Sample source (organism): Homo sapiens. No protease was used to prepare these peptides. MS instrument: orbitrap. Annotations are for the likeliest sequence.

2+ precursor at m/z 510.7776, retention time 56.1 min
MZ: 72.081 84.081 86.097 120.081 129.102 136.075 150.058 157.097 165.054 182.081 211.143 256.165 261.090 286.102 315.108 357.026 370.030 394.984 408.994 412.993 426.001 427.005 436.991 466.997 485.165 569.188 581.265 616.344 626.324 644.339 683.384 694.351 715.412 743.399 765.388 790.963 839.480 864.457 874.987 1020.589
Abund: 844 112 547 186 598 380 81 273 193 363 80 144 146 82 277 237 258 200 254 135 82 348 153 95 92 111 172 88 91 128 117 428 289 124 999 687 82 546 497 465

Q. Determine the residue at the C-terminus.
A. Y, that is, tyrosine.

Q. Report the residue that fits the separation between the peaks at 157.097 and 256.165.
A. The gap comes to 99.068. The residue that fits is valine (V), residue mass 99.068.

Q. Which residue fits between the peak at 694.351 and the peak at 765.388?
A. The observed gap, 71.037, agrees with the residue mass of alanine (A), 71.037.

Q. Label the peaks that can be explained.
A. V immonium = 72.081; L/I immonium = 86.097; a2 = 129.102; Y immonium = 136.075; b2 = 157.097; y1 = 182.081; b3 = 256.165; y5 = 581.265; y6 = 694.351; y7 = 765.388; b9 = 839.480; y8 = 864.457

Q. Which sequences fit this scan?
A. GVVAIRDGAY
Confidence: 99%
Close rivals: -

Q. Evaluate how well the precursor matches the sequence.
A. That is an error of +0.6 ppm, since the calculated m/z is 510.7773.